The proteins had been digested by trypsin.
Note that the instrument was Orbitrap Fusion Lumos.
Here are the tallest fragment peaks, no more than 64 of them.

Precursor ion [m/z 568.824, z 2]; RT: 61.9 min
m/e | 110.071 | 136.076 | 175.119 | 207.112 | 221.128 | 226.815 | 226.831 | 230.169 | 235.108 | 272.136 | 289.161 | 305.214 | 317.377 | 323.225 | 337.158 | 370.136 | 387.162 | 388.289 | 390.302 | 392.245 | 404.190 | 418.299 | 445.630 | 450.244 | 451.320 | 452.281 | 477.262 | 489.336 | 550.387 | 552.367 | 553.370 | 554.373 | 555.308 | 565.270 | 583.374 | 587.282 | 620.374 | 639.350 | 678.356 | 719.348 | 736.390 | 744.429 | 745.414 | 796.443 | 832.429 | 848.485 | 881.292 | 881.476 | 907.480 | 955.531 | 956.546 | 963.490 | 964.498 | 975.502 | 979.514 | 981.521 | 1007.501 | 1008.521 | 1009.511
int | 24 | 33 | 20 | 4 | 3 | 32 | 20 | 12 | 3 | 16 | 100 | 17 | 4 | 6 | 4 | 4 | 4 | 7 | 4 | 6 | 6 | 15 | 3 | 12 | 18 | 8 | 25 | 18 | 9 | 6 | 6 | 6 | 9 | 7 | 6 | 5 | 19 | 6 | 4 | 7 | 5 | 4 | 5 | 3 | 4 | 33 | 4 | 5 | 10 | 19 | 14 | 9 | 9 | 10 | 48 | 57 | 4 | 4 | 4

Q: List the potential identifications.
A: [+304.2071]-LAMLDNR (firm, 98%)

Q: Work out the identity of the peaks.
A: 175.12 is y1 +R, 289.16 is y2 +N, 404.19 is y3 +D, 719.35 is y6 +AML, 418.30 is b1 +[+304.2071]-L, 489.34 is b2 +A, 620.37 is b3 +M, 848.49 is b5 +LD, 272.14 is y2-NH3, 387.16 is y3-NH3, 390.30 is a1, 305.21 is cleaved tag